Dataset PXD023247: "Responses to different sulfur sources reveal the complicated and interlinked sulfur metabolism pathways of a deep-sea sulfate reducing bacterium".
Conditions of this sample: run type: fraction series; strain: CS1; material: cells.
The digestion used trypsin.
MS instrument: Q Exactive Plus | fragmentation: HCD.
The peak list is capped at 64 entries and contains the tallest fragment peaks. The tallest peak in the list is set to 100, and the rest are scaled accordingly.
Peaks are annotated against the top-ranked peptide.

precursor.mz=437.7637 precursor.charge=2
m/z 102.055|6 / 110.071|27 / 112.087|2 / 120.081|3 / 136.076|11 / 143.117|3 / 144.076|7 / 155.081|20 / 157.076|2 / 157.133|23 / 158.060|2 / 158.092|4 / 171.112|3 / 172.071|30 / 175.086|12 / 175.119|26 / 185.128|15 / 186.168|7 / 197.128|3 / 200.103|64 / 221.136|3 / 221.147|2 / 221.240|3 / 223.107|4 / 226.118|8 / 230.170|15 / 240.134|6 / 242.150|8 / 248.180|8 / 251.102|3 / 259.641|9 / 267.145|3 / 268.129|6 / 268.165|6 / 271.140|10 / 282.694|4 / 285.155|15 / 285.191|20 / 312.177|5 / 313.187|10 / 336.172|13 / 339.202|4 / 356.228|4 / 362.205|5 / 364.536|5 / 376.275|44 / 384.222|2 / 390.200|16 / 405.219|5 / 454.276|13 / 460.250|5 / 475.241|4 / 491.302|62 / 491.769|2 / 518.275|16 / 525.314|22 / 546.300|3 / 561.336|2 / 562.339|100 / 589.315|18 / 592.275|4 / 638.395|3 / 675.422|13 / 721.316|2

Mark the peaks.
562.339: y3
200.103: b3
491.302: y2
376.275: y1
285.191: a4
230.170: tag ion
675.422: y4
313.187: b4
242.150: internal GAL
356.228: a5
384.222: b5

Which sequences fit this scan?
AGALADK(+229.16) (very likely, 85%)